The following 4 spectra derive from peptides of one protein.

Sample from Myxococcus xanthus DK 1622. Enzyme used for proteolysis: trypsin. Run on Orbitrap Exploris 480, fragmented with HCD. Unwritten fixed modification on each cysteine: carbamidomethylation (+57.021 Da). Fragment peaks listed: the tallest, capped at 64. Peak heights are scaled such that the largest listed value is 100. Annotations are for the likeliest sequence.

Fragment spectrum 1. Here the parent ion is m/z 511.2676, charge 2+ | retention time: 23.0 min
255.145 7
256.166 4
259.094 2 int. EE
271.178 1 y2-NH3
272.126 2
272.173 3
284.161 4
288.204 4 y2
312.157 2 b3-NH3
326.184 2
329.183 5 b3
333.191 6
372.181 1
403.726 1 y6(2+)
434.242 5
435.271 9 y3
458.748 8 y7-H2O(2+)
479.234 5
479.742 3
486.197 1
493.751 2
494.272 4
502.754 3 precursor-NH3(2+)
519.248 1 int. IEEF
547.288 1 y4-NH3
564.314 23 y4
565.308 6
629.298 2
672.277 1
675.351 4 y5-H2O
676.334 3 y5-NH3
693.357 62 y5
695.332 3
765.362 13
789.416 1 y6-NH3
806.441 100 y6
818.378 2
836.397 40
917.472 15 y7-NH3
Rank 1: SQIEEFIR
Estimated probability: 99%
Likely interfering peptide: ALAAEMTWK/2 at m/z 510.76, with 256.166 = b3 | 333.191 = y2 | 434.242 = y3 | 765.362 = y6 | 836.397 = y7

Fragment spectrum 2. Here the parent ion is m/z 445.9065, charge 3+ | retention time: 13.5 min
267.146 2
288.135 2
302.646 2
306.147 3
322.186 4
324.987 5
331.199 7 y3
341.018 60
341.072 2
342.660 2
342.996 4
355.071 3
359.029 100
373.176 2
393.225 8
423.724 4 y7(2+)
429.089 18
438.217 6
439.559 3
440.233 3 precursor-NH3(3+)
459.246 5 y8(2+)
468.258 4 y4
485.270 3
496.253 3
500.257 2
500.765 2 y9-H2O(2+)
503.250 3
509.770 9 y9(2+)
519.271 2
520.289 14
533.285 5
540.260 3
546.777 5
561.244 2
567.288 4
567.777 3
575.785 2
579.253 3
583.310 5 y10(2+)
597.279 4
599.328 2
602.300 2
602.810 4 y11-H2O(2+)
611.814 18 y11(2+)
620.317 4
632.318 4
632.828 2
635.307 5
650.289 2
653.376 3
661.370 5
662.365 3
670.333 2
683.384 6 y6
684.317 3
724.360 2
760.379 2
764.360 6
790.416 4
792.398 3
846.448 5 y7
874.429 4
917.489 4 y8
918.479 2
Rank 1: LGFTAYSKHPSK
Estimated probability: 99%
Likely interfering peptide: AEHGPSASGM[+15.9949]AFR/3 at m/z 445.20, with 322.186 = y2 | 393.225 = y3 | 540.260 = y4 | 579.253 = b6 | 597.279 = y5 | 650.289 = b7 | 684.317 = y6

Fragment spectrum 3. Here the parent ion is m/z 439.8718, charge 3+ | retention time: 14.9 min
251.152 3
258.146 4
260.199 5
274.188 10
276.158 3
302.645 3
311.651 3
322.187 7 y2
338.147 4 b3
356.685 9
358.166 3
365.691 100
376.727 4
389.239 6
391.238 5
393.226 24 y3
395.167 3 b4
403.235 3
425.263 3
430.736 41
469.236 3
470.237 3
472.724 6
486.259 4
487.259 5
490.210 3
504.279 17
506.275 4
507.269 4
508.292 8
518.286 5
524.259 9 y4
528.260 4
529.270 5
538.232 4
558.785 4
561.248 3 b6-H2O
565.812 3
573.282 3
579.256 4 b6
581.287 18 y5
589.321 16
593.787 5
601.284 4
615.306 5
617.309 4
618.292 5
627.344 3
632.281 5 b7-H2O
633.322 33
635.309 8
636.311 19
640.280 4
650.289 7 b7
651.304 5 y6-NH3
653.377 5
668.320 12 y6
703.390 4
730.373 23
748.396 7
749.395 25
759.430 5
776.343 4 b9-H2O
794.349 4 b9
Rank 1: AEHGPSASGMAFR
Estimated probability: 99%
Likely interfering peptide: NADKQGLAELEK/3 at m/z 439.23, with 276.158 = y2 | 389.239 = y3 | 518.286 = y4 | 589.321 = y5 | 759.430 = y7

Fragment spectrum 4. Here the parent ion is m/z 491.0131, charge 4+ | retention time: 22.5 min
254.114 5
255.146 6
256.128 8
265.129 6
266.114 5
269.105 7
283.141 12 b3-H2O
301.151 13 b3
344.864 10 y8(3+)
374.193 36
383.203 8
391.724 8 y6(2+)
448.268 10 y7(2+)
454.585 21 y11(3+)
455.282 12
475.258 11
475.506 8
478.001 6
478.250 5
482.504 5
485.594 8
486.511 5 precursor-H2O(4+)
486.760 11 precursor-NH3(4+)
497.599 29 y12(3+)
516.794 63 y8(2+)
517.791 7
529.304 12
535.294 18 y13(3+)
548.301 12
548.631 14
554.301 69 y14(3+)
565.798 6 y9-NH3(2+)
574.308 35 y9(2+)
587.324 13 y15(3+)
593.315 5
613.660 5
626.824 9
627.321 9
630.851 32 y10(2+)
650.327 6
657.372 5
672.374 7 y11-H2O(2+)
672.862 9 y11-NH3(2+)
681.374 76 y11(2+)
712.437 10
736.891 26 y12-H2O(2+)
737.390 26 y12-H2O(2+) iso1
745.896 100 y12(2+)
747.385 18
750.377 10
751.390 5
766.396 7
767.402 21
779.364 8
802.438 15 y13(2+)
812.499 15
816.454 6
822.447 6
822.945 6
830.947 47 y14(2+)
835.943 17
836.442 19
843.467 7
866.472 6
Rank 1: NSVGLETLDHLTHNVRR
Estimated probability: 99%

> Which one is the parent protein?
4-hydroxyphenylpyruvate dioxygenase (hppD, Q1D8M0).

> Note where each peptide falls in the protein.
LGFTAYSKHPSK (34-45), AEHGPSASGMAFR (72-84), NSVGLETLDHLTHNVRR (154-170), SQIEEFIR (225-232).

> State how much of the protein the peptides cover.
Together they cover 50 out of 354 residues (14%).